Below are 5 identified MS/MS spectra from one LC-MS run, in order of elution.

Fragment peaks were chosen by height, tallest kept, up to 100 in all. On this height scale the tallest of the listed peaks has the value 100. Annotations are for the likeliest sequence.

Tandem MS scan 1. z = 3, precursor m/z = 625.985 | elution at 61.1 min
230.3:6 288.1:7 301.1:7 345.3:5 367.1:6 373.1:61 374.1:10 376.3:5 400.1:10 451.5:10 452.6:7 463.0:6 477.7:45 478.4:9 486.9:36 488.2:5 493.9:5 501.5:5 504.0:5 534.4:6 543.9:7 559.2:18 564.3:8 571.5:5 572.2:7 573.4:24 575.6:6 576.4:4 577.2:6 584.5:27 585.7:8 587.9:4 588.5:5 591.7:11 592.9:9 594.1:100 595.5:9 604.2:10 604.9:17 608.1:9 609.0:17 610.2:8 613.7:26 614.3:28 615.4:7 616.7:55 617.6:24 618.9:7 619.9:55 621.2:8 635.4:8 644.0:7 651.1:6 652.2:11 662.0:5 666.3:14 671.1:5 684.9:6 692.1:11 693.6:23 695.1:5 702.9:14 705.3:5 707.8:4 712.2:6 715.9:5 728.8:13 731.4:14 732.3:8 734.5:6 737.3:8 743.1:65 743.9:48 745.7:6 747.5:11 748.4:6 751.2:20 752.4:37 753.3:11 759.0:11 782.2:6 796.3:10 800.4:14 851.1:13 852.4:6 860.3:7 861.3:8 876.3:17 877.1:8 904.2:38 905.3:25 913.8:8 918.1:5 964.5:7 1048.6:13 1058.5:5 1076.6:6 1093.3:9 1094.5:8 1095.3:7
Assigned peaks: 373.1 [y3], 486.9 [y10++], 488.2 [b4], 564.3 [b11-H2O++], 573.4 [y5 or b11++], 619.9 [parent-H2O+++], 621.2 [y13++], 635.4 [b5], 652.2 [b13++], 692.1 [b6], 702.9 [b14++], 731.4 [y7], 732.3 [y7 isotope], 752.4 [b15++], 800.4 [y8-H2O], 904.2 [b8], 905.3 [b8 isotope], 1058.5 [b10]
Candidate peptides:
- [TMT6plex]-SGGGFGPDPGSGTTVPTR - 99%

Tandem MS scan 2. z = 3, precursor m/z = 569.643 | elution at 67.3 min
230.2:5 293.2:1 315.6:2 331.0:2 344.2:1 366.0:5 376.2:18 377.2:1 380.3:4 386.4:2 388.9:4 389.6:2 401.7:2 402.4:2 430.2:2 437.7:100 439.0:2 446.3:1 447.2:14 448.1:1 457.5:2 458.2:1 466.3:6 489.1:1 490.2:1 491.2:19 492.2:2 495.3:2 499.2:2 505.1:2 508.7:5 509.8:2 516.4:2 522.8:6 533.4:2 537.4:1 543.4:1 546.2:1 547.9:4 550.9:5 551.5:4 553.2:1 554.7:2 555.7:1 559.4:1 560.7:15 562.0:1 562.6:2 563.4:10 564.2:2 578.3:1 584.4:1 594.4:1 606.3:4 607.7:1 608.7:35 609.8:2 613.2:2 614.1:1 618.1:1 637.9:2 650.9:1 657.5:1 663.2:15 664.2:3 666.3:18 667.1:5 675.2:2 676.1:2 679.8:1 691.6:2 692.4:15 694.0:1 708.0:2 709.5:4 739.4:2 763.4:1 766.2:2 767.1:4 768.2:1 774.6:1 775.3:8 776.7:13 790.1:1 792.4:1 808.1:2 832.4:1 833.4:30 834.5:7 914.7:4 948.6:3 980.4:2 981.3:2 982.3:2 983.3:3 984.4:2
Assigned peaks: 376.2 [y1], 377.2 [y1 isotope], 388.9 [y5++], 437.7 [b5++], 491.2 [y2], 492.2 [y2 isotope], 522.8 [b7++], 606.3 [y3], 608.7 [b9++], 663.2 [y4], 664.2 [y4 isotope], 666.3 [b10++], 833.4 [y6], 834.5 [y6 isotope]
Candidate peptides:
- [TMT6plex]-RPFEDGLGDDK[TMT6plex] - 99%

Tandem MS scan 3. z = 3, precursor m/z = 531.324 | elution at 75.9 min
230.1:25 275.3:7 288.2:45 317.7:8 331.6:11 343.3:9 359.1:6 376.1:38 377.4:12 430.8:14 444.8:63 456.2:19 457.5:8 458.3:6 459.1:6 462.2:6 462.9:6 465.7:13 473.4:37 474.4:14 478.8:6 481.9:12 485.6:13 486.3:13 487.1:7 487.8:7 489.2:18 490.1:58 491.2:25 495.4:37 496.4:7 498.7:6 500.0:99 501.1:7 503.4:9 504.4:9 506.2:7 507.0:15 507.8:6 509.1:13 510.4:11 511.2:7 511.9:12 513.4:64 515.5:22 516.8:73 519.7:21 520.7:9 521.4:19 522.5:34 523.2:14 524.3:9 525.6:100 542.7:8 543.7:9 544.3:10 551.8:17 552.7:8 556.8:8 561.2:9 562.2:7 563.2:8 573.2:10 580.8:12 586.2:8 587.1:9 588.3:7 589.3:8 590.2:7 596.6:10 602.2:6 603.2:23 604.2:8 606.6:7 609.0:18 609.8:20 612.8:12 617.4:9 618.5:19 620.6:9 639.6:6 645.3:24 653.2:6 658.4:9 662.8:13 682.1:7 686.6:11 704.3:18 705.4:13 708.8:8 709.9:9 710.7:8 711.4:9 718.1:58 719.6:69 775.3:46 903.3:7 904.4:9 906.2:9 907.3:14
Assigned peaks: 331.6 [b3++], 359.1 [y1-NH3], 376.1 [y1], 444.8 [b5++], 465.7 [y6++], 490.1 [y2], 491.2 [y2 isotope], 495.4 [b6++], 522.5 [y7++], 525.6 [parent-H2O+++], 551.8 [b7++], 586.2 [y3-NH3], 603.2 [y3], 604.2 [y3 isotope], 609.0 [b8++], 645.3 [b3-NH3], 704.3 [y4]
Candidate peptides:
- [TMT6plex]-RYIPETLNK[TMT6plex] - 98%

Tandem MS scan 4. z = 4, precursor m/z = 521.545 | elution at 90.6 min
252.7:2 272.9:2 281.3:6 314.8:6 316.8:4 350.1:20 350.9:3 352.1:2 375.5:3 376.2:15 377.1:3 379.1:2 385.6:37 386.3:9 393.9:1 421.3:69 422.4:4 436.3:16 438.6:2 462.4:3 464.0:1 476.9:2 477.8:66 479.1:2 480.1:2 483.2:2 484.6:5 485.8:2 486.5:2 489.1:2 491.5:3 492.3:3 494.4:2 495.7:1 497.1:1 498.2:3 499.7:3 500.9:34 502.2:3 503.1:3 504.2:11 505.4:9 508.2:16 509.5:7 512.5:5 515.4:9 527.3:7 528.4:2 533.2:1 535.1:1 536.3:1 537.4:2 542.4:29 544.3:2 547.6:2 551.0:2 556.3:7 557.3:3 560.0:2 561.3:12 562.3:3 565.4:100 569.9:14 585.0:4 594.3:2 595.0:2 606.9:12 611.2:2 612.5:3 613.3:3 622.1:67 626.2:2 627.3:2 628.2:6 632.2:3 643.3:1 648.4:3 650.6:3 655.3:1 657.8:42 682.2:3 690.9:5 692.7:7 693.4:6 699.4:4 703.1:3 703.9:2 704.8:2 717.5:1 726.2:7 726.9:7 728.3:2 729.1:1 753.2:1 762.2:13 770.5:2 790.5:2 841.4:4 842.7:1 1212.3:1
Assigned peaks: 350.1 [b7++], 376.2 [y1], 377.1 [y1 isotope], 385.6 [b8++], 421.3 [b9++], 436.3 [y7++], 477.8 [b10++], 500.9 [y8++], 504.2 [y2], 542.4 [b11++], 561.3 [y3], 562.3 [y3 isotope], 565.4 [y9++], 606.9 [b12++], 622.1 [y10++], 628.2 [b6], 657.8 [y11++], 690.9 [b14++], 699.4 [b7], 762.2 [b16++], 770.5 [b8], 841.4 [b9]
Candidate peptides:
- [TMT6plex]-GAGAAAAAALEEPAAAGQK[TMT6plex] - 99%

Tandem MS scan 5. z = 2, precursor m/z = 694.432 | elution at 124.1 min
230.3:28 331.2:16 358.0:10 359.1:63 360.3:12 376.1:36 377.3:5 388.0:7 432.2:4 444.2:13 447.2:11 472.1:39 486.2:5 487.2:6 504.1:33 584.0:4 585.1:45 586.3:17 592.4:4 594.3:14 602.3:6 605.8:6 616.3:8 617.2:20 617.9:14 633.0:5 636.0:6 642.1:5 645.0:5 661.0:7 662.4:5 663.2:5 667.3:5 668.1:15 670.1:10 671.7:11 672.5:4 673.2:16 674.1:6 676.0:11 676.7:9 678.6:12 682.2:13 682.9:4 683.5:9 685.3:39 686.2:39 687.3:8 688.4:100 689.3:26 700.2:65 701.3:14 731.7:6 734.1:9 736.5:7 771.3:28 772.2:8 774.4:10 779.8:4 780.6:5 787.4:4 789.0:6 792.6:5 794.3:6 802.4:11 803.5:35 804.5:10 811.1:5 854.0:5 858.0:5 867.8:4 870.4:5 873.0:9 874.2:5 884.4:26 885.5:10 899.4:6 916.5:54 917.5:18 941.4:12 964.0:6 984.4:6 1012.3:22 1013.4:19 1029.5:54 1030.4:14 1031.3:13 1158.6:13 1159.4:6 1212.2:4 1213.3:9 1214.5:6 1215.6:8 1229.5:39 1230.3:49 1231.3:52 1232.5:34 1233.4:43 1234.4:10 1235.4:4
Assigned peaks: 331.2 [a1], 359.1 [b1], 360.3 [b1 isotope], 376.1 [y1], 444.2 [a2], 472.1 [b2], 486.2 [y2-H2O], 487.2 [y2-NH3], 504.1 [y2], 617.2 [y3], 682.2 [b4-H2O], 685.3 [parent-H2O++], 688.4 [y4], 689.3 [y4 isotope], 700.2 [b4], 701.3 [b4 isotope], 771.3 [b5], 772.2 [b5 isotope], 803.5 [y5], 804.5 [y5 isotope], 884.4 [b6], 885.5 [b6 isotope], 899.4 [y6-NH3], 916.5 [y6], 917.5 [y6 isotope], 1012.3 [b7], 1029.5 [y7], 1030.4 [y7 isotope]
Candidate peptides:
- [TMT6plex]-EILDALQK[TMT6plex] - 99%

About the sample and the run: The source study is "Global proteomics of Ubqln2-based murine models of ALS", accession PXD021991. The study's record names Homo sapiens and Mus musculus. The sample: material: hippocampus; tmt channels: Ubqln2 knockout and wild type littermates mixed; method: TMT10-plex SPS-MS3, Orbitrap Fusion; fraction: 12. The digesting enzyme was trypsin. The peptide ions were fragmented by CID. The fragment scans are low resolution (about ±0.5 m/z).